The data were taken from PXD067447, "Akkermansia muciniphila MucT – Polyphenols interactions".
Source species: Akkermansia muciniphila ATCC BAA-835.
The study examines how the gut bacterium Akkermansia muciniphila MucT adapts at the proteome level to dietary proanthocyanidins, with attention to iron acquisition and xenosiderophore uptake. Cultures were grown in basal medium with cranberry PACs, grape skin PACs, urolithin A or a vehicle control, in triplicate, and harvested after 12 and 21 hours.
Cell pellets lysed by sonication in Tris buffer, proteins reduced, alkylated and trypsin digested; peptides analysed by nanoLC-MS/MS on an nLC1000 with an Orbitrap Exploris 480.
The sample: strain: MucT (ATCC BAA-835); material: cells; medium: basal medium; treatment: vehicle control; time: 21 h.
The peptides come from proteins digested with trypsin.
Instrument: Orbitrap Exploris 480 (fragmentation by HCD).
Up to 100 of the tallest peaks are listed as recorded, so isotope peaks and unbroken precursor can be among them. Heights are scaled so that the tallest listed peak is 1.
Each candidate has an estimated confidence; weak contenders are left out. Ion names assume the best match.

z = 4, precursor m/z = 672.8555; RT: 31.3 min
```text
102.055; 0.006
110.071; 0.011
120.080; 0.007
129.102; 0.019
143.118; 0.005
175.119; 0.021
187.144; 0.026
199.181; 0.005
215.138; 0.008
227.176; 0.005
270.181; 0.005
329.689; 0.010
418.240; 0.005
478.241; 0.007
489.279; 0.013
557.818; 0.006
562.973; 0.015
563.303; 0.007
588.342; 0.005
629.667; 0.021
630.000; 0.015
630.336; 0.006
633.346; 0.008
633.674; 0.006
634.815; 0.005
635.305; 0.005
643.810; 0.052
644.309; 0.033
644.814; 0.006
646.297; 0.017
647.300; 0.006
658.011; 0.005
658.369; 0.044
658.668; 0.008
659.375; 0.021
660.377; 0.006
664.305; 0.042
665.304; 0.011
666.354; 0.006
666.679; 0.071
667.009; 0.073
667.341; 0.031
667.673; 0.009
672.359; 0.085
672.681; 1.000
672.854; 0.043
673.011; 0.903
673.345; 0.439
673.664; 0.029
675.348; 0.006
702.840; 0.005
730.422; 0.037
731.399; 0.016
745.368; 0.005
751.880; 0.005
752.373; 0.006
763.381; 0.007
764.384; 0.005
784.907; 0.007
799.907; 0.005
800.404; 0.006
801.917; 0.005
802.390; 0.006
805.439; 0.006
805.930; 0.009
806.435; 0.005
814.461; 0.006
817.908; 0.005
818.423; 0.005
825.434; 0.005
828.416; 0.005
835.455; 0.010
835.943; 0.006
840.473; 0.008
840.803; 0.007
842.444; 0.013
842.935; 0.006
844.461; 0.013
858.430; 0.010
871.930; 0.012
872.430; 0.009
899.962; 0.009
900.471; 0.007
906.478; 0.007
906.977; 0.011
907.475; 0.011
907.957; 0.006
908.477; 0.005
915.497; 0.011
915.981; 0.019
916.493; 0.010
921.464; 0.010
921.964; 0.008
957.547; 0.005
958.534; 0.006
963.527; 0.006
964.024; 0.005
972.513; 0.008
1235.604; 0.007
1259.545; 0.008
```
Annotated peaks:
175.119,y1 +R
478.241,y4 +MTA
664.305,y6 +GE
763.381,y7 +V
825.434,y24³⁺
215.138,b2 +TI
814.461,b8
906.977,b18²⁺
963.527,b19²⁺ +I
646.297,y6-H2O
745.368,y7-H2O
805.930,b16-H2O²⁺
187.144,a2
672.854,p⁴⁺
270.181,internal IVG
102.055,Imm-E
110.071,Imm-H
647.300,y6-H2O isotope
665.304,y6 isotope
764.384,y7 isotope
806.435,b16-H2O²⁺ isotope
907.475,b18²⁺ isotope
964.024,b19²⁺ isotope
Top hit: TITGIAKEIGHSHPSVSN(-17.03)IVGEMTAR, long shot
Observed mass: 2687.393 Da